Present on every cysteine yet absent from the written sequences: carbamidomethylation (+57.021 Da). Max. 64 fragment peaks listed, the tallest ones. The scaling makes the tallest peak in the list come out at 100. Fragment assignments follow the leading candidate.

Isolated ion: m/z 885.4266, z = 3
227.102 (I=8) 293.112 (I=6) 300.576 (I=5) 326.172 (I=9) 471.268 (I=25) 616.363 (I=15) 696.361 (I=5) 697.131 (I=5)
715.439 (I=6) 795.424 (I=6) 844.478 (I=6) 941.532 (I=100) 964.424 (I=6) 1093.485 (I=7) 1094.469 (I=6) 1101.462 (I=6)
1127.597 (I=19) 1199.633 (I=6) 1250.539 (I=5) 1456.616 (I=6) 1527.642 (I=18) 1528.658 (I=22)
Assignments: 227.102 int(PE), 293.112 int(EY), 326.172 int(LDP), 471.268 y8 2+, 616.363 y5, 715.439 y6, 844.478 y7, 941.532 y8, 964.424 b9, 1093.485 b10, 1127.597 y9, 1456.616 b13, 1527.642 b14, 1528.658 b14 M+1
Interpretation: GLDPVEHSEEYEAAWPEVLEQVK (0.90)
Modifications: none
Molecular formula: C119H176N28O41
Mass error: +1.2 ppm
Matched intensity: 85%
Bond coverage: 8 of 22
From protein: Protein translocase subunit SecA (secA, A0A9R0UD92)
Protein's organism: Amycolatopsis mediterranei
Order taken from the database: G1-E9, Y11-A13, L19-K23

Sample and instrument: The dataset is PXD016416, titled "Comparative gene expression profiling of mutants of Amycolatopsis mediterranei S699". Sample from Amycolatopsis mediterranei S699. The sample: material: cells. Digestion of the proteins employed trypsin. These spectra were measured on Q Exactive.